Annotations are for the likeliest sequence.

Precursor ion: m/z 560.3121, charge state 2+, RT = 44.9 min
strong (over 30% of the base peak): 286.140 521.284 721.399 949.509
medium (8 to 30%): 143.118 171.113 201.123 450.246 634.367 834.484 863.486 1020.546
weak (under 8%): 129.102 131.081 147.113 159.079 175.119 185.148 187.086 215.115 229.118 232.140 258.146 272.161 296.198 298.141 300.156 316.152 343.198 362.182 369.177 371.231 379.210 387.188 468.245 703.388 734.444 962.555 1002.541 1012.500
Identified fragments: {"y1 +R": 175.119, "y2 +G": 232.140, "y3 +F": 379.210, "y4 +A": 450.246, "y5 +A": 521.284, "y6 +L": 634.367, "y7 +S": 721.399, "y8 +I": 834.484, "y9 +D": 949.509, "y10 +A": 1020.546, "b2 +VA": 171.113, "b3 +D": 286.140, "y2-NH3": 215.115, "y3-NH3": 362.182, "y7-H2O": 703.388, "y10-H2O": 1002.541, "b5-H2O": 468.245, "a2": 143.118, "a3": 258.146, "int IS": 201.123, "int DI": 229.118, "int SLA": 272.161, "int DIS-H2O": 298.141, "int ADI": 300.156, "int DIS": 316.152, "int SLAA": 343.198, "int ADIS": 387.188}
Candidate: VADISLAAFGR [99%]
Formula: C50H82N14O15 | Calculated monoisotopic mass: 1118.6084 Da | Share of listed intensity explained: 89% | Backbone bonds with an ion: 10 of 10 | Observed mass: 1118.610 Da

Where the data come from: Proteins were subjected to digestion with trypsin.